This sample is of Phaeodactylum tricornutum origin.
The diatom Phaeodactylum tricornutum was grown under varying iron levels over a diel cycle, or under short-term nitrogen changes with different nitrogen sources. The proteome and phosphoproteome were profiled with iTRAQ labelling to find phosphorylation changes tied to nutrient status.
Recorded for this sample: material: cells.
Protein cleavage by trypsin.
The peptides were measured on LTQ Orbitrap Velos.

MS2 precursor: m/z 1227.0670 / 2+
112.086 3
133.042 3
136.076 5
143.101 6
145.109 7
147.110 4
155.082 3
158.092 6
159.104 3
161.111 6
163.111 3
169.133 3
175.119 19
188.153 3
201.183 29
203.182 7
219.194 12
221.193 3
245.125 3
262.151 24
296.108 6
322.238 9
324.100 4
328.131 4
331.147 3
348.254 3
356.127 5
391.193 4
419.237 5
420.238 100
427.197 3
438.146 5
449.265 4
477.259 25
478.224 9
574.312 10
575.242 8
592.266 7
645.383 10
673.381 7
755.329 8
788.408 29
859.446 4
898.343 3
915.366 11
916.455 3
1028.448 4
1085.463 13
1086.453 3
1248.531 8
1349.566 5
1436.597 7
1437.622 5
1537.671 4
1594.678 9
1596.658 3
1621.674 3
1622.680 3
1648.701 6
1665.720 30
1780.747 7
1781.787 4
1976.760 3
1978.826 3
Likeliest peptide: [iTRAQ8plex]-DGPVDAGTSTYGIC[Carbamidomethyl]YNSESR
ID confidence: 0.99
Could also be: none
Modifications: an iTRAQ 8-plex tag on the N-terminus and carbamidomethylation on C14
Elemental formula: C95[13C]7H157N28[15N]O39S
Monoisotopic mass: 2452.1119 Da
Backbone bonds with an ion: 19 of 19
Source protein: Iron starvation induced protein (ISIP2B, B7G9B1)
Taxon: Phaeodactylum tricornutum
Ion assignments: imm R-NH3 112.086 | imm C(cam) 133.042 | imm Y 136.076 | internal GP 155.082 | y1-NH3 158.092 | y1 175.119 | y2-NH3 245.125 | y2 262.151 | internal C[Carbamidomethyl]Y-CO 296.108 | internal C[Carbamidomethyl]Y 324.100 | y3 391.193 | b1 420.238 | internal C[Carbamidomethyl]YN 438.146 | a2 449.265 | b2 477.259 | y4 478.224 | b3 574.312 | y5-NH3 575.242 | y5 592.266 | a4 645.383 | b4 673.381 | y6 755.329 | b5 788.408 | b6 859.446 | y7-NH3 898.343 | y7 915.366 | b7 916.455 | y8 1028.448 | y9 1085.463 | y10 1248.531 | y11 1349.566 | y12 1436.597 | y13 1537.671 | y14 1594.678 | y15-NH3 1648.701 | y15 1665.720 | y16 1780.747